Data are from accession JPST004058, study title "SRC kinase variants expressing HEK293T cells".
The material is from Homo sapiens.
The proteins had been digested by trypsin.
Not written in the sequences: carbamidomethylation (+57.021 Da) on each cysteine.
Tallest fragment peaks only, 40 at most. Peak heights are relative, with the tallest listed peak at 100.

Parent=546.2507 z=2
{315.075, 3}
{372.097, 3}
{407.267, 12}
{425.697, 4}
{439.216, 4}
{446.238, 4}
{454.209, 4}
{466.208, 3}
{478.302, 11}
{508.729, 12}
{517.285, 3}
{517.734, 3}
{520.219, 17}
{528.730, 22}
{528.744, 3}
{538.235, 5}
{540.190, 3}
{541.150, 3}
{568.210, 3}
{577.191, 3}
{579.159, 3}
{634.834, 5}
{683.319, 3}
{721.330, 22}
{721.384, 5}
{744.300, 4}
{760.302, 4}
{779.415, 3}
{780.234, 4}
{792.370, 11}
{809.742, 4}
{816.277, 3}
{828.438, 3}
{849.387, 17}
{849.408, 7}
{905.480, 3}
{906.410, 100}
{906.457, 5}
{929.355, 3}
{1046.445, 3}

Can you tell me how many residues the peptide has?
10 residues.

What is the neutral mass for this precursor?
The expression (m/z − 1.00728) × 2 evaluates to 1090.487 Da.

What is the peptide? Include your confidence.
  GQGGAY(ph)AFLK (confidence 0.99)

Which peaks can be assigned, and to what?
y3	407.267
y4	478.302
y5	721.330
y6	792.370
y7	849.387
y8	906.410
y9^2+	517.734
internal AY(ph)	315.075
internal GAY(ph)	372.097

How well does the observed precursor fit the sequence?
With a calculated m/z of 546.2497, the error comes to +1.8 ppm.